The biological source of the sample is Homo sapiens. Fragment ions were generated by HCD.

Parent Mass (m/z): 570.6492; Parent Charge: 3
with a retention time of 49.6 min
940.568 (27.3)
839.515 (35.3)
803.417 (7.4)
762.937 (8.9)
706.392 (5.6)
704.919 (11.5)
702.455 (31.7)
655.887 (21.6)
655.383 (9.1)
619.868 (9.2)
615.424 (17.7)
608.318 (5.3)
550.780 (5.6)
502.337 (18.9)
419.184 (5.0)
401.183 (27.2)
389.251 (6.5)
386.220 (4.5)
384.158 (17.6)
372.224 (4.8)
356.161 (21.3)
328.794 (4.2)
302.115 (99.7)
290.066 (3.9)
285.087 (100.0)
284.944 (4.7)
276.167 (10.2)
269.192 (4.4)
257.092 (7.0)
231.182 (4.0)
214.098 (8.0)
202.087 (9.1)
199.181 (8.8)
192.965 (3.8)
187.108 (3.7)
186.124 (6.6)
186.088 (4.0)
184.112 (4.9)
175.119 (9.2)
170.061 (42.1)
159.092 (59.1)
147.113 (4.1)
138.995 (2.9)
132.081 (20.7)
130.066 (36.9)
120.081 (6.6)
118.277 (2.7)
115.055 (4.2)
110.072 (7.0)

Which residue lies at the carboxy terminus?
Arginine (R)

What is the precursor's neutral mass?
1708.926 Da = 3 × (m/z − 1.00728).

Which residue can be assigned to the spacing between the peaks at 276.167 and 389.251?
The gap equals 113.084 and corresponds to leucine or isoleucine (L/I), which has a residue mass of 113.084.

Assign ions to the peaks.
175.119 y1; 276.167 y2; 389.251 y3; 502.337 y4; 615.424 y5; 702.455 y6; 839.515 y7; 940.568 y8; 619.868 y12^2+; 655.383 y13^2+; 704.919 y14^2+; 302.115 b2; 401.183 b3; 372.224 y3-NH3; 186.124 y3-H2O^2+; 186.088 int AGG; 110.072 immonium H; 159.092 immonium W

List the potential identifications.
WDVAGGALTHSLLLTR, 99%

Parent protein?
ATPase PAAT (PAAT, Q9H8K7), residues 20 to 35.